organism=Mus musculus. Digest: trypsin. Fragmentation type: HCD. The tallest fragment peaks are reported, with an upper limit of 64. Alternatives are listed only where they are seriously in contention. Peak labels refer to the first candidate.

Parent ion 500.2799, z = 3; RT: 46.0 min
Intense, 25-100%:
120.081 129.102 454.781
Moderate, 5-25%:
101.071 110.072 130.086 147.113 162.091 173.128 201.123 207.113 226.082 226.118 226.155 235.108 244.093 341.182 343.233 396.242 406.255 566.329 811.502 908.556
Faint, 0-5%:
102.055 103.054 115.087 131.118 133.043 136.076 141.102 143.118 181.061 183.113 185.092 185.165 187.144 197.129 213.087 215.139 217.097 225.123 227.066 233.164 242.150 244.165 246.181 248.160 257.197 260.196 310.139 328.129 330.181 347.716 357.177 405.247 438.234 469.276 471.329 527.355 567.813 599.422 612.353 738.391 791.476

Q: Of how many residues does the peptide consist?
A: 13 residues long.

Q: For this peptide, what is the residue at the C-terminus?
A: Valine [V].

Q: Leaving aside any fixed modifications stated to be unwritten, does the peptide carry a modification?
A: Yes. Reportable: deamidation on N8.

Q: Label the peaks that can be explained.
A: {"101.071": "imm Q", "120.081": "imm F", "173.128": "int(SL-CO)", "183.113": "int(SL-H2O)", "185.092": "int(DP-CO)", "201.123": "int(SL)", "207.113": "a2", "213.087": "int(DP)", "217.097": "b2-H2O", "226.155": "int(KP)", "235.108": "b2", "242.150": "int(LQ)", "244.093": "int(QD)", "246.181": "y2", "257.197": "int(KK)", "310.139": "int(DPP)", "330.181": "b3-H2O", "341.182": "int(PN(deam)K)", "343.233": "y3", "357.177": "int(LQD)", "406.255": "y7^2", "438.234": "int(PPN(deam)K)", "454.781": "y8^2", "469.276": "int(PN(deam)KK)", "471.329": "y4", "566.329": "int(PPN(deam)KK)", "567.813": "y10-NH3^2", "599.422": "y5", "811.502": "y7", "908.556": "y8"}

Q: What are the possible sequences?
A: FSLQDPPN(deam)KKPKV
Match confidence: 0.95

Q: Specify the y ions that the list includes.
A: y2, y3, y4, y5, y7 and y8.

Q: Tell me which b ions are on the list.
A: b2.

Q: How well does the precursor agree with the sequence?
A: Theoretical m/z = 500.2803, thus error = -0.8 ppm.